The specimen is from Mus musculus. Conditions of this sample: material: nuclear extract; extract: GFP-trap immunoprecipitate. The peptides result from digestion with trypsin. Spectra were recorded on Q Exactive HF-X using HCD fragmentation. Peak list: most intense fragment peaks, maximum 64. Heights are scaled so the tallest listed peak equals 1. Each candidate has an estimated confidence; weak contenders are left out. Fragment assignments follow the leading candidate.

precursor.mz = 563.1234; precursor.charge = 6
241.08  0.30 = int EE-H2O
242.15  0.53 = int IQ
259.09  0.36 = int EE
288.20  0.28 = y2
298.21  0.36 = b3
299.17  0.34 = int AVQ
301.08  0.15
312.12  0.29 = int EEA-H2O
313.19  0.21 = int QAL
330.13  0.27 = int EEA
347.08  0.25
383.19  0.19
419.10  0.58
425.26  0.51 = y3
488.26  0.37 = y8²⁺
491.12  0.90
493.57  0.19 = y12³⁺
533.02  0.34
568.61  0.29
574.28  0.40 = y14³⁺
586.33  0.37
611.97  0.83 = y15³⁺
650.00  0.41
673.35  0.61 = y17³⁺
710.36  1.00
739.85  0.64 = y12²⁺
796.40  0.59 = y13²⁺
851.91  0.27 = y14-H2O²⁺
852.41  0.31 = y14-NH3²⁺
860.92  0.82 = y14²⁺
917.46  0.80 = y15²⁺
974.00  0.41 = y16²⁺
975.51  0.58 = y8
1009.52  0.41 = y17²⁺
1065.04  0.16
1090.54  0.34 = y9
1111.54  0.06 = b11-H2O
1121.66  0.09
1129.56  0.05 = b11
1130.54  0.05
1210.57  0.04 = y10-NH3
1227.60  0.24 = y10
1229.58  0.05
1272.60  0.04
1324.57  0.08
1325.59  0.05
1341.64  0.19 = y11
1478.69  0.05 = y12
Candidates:
1) ALIQMGSVEEAVQALIELHNHDLGENHHLR [0.90]
Modifications: none; Precursor mass error: -0.9 ppm; Matched intensity: 70%; From protein: Polypyrimidine tract-binding protein 1 (Ptbp1, P17225); Neutral mass: 3372.697 Da